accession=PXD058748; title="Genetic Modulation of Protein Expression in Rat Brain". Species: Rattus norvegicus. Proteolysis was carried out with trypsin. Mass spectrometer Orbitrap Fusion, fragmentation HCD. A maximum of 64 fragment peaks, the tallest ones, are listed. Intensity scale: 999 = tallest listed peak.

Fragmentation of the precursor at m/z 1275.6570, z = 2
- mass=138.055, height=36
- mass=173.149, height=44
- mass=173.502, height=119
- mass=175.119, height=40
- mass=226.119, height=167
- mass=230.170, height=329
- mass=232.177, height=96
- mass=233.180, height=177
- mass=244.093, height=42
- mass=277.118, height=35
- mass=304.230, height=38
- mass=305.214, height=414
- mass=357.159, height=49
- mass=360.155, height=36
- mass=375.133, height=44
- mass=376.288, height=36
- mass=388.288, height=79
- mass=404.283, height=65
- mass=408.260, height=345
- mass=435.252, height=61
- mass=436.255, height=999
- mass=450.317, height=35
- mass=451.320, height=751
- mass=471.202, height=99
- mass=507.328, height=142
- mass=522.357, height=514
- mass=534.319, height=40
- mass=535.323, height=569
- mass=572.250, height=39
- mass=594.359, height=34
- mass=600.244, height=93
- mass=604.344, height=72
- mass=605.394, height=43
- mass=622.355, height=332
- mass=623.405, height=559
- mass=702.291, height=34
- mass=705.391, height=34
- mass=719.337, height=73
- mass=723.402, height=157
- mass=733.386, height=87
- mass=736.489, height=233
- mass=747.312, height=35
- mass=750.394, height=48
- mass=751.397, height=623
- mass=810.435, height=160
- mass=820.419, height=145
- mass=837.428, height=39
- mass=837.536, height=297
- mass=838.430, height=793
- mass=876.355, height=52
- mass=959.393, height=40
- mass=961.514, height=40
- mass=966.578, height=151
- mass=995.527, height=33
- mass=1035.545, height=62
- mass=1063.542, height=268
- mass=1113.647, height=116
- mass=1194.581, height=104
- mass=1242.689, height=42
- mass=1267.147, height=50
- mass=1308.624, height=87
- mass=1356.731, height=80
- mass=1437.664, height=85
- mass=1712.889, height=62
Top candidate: [TMTpro]-MVSESPQMNEFETLTAK[TMTpro] 0.99
PTMs: a TMTpro tag on the N-terminus and a TMTpro tag on K17
Mass error: -0.3 ppm
Matched intensity: 84%
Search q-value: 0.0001
Labelled peaks: 436.255 (b1) | 838.430 (b5) | 451.320 (y1) | 751.397 (b4) | 535.323 (b2) | 623.405 (y3) | 522.357 (y2) | 305.214 (whole tag) | 408.260 (a1) | 622.355 (b3) | 837.536 (y5) | 1063.542 (b7) | 736.489 (y4) | 226.119 (int. PQ) | 810.435 (a5) | 723.402 (a4) | 966.578 (y6) | 820.419 (b5-H2O) | 507.328 (a2) | 1113.647 (y7) | 1194.581 (b8) | 471.202 (int. PQMN) | 600.244 (int. PQMNE) | 733.386 (b4-H2O) | 1308.624 (b9) | 1437.664 (b10) | 1356.731 (y9) | 604.344 (b3-H2O) | 1712.889 (y12) | 1035.545 (a7) | 1267.147 (precursor-NH3++) | 357.159 (int. PQM) | 375.133 (int. MNE) | 605.394 (y3-H2O) | 1242.689 (y8) | 244.093 (int. NE) | 747.312 (int. PQMNEF) | 277.118 (int. EF) | 594.359 (a3)